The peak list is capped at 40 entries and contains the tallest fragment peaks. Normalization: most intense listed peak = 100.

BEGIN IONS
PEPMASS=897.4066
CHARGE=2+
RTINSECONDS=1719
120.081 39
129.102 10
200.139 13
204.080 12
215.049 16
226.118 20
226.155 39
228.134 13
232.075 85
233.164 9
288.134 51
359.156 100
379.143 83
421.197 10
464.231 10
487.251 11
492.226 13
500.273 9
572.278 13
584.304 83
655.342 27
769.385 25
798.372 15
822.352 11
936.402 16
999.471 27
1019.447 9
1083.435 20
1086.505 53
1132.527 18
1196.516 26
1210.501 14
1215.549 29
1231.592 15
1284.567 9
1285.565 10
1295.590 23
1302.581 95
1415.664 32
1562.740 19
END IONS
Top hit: AC[Carbamidomethyl]FLSESTENAPKPQD
P(correct): 99%
Other contenders: none close
Modifications: carbamidomethylation on C2; Chemical formula: C75H116N20O29S; Backbone bonds with an ion: 11 of 15; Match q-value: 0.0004; Order not shown by the fragments: A1-C2, T8-E9, P14-D16
Assignments:
* 120.081 = imm F
* 204.080 = a2
* 226.118 = PQ internal
* 226.155 = PK internal
* 232.075 = b2
* 359.156 = y3
* 379.143 = b3
* 464.231 = a4
* 487.251 = y4
* 492.226 = b4
* 584.304 = y5
* 655.342 = y6
* 769.385 = y7
* 999.471 = y9
* 1086.505 = y10
* 1210.501 = b11
* 1215.549 = y11
* 1284.567 = y12-H2O
* 1285.565 = y12-NH3
* 1302.581 = y12
* 1415.664 = y13
* 1562.740 = y14

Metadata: The digesting enzyme was trypsin. The peptide ions were fragmented by HCD.